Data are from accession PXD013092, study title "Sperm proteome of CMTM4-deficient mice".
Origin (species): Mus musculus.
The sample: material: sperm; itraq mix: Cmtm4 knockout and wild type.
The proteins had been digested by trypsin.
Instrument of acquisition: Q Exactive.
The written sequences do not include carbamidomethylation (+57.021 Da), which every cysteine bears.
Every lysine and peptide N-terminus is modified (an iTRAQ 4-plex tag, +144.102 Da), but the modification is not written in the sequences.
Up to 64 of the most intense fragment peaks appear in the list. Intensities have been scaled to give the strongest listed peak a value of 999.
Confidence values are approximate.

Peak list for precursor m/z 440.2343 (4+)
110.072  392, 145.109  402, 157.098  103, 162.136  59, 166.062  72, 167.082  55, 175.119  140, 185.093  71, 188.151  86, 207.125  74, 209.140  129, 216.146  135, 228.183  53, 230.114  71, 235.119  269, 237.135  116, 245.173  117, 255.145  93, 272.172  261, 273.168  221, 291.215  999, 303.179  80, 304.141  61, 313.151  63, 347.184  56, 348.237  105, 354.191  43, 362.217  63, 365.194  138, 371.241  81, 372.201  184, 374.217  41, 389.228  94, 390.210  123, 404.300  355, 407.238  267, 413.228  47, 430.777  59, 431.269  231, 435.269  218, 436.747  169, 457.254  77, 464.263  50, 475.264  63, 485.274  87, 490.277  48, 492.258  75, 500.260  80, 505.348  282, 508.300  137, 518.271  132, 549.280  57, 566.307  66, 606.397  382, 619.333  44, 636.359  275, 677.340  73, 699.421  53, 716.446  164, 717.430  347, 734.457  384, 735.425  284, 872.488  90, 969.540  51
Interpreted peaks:
110.072,imm H
145.109,tag ion
175.119,y1+
188.151,a1+
216.146,b1+
255.145,y2-NH3+
272.172,y2+
303.179,b2+
313.151,int. QSP
362.217,a3+
365.194,int. HVQ
371.241,y3+
372.201,b3-H2O+
390.210,b3+
436.747,y7++
464.263,int. VQHV
485.274,y8++
490.277,a4+
500.260,b4-H2O+
508.300,y4+
518.271,b4+
619.333,y5-NH3+
636.359,y5+
735.425,y6+
872.488,y7+
969.540,y8+
Likeliest peptide: ASSQSPSPHVQHVPR (confidence 99%)
Mods: only the fixed ones | Molecular formula: C72[13C]3H120N25[15N]O23 | Theoretical neutral mass: 1756.9091 Da | Mass error: -0.6 ppm | Cleavages seen: 12 of 14 | From protein: Alpha-N-acetylgalactosaminide alpha-2,6-sialyltransferase 2 (St6galnac2, C0J8I2) | Residues: 71-85 | Species: Mus musculus | Residues whose order the peaks leave open: S5-S7